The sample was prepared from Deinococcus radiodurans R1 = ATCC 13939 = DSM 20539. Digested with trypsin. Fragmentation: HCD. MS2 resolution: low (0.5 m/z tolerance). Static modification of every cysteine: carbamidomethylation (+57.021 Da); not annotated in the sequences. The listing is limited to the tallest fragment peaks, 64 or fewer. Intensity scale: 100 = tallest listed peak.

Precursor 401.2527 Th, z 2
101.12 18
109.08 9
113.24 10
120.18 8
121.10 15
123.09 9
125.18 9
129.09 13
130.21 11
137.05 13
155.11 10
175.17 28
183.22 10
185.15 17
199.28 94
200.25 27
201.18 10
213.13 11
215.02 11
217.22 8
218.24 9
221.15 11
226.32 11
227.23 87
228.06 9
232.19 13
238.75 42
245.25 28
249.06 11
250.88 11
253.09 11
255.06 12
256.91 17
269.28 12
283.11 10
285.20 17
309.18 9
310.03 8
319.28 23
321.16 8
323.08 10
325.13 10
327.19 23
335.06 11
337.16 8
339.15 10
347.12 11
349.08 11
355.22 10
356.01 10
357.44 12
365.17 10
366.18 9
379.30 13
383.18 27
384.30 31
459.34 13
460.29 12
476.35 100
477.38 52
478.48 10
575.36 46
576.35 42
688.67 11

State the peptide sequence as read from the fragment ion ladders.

A neutral mass of 800.491 Da follows from the precursor at m/z 401.2527 with charge 2+.

The y series is read from the C-terminus and starts from water plus a proton (19.018):
y1 175.17: +156.15 = R
y2 232.19: +57.02 = G
y3 379.30: +147.11 = F
y4 476.35: +97.05 = P
y5 575.36: +99.01 = V
Last y ion to MH+: 226.14 = a gap (could be E + P, or L/I + L/I, in either order)

Sequence with mass gaps: <gap 226.14>VPFGR.

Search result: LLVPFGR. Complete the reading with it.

The gap of 226.14 is LL, calculated 226.168.
Total: 800.491 Da calculated, 800.491 Da from the precursor.

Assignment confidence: firm, 99%
Annotated peaks:
175.17  y1 +R
232.19  y2 +G
379.30  y3 +F
476.35  y4 +P
238.75  y4++
575.36  y5 +V
227.23  b2 +LL
199.28  a2
120.18  imm F